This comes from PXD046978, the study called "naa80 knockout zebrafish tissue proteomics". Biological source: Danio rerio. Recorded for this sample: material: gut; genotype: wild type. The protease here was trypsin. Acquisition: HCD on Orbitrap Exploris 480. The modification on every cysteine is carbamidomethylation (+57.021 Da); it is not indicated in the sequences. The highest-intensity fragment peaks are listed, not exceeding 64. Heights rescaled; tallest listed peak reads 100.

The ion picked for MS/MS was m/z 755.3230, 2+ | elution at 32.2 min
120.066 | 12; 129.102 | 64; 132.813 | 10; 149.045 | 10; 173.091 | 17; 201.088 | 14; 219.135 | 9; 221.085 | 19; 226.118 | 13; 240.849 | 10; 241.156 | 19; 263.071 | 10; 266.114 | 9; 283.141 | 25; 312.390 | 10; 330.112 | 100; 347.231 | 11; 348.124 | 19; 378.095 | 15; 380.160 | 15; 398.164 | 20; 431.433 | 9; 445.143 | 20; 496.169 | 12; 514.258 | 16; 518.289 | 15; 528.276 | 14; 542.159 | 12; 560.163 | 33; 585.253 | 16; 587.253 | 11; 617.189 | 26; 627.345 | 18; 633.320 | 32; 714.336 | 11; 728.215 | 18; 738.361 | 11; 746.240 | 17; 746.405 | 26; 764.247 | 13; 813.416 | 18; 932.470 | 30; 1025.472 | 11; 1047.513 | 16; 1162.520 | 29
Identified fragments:
120.07,y1
219.14,y2
347.23,y3
518.29,y5
633.32,y6
746.41,y7
932.47,y9
1047.51,y10
1162.52,y11
201.09,b2
348.12,b3
764.25,b7
330.11,b3-H2O
445.14,b4-H2O
560.16,b5-H2O
617.19,b6-H2O
746.24,b7-H2O
173.09,a2
263.07,int M[Oxidation]D
378.10,int M[Oxidation]DD
Match: EAM[Oxidation]DDGEIDGNKVT (confident)
Modifications: oxidation on M3
Calculated mass: 1508.6301 Da
Protein match: Nucleolin (ncl, F1R6L6)
Species: Danio rerio
Measured neutral mass: 1508.631 Da
Specificity: one end was not made by the enzyme
Order taken from the database: E1-A2, G6-E7, G10-N11